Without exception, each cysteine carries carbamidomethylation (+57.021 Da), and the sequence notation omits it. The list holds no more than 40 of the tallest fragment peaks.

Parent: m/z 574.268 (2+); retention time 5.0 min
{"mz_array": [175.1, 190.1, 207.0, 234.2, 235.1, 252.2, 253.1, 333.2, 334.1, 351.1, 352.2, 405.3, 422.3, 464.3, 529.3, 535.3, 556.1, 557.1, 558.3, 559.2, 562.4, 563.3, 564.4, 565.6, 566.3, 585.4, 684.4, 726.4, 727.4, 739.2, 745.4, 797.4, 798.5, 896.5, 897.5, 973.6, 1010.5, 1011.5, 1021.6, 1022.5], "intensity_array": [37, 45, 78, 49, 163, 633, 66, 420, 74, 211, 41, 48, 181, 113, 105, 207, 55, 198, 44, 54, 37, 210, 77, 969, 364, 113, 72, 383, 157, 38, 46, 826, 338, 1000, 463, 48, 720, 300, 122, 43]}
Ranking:
1. HNVAYVCER, 99%
Modified residues: only the fixed ones
Chemical formula: C48H74N16O15S
Calculated mass: 1146.5240 Da
Share of listed intensity explained: 83%
Bond coverage: 7 of 8
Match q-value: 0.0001
Protein match: ATP-dependent RNA helicase (Tb10.6k15.3650, Q38AQ5)
Protein positions: 371-379
Organism: Trypanosoma brucei
Stretches of unproven order: C7-E8
Identified fragments: 175.1 y1 +R; 464.3 y3 +CE; 563.3 y4 +V; 726.4 y5 +Y; 797.4 y6 +A; 896.5 y7 +V; 1010.5 y8 +N; 252.2 b2 +HN; 351.1 b3 +V; 422.3 b4 +A; 585.4 b5 +Y; 684.4 b6 +V; 973.6 b8 +CE; 234.2 b2-H2O; 235.1 b2-NH3; 333.2 b3-H2O; 405.3 b4-NH3; 565.6 prec-H2O 2+; 352.2 b3 iso1; 564.4 y4 iso1; 727.4 y5 iso1; 798.5 y6 iso1; 897.5 y7 iso1; 1011.5 y8 iso1

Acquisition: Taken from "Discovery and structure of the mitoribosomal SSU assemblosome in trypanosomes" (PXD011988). Species sampled: Trypanosoma brucei brucei TREU927. Conditions of this sample: strain: TREU927; material: affinity-purified mitoribosomal small subunit assembly intermediate. Proteins were subjected to digestion with trypsin. What were the spectra measured on? LTQ Orbitrap Elite. Low-resolution MS/MS; allow 0.5 m/z on fragment masses.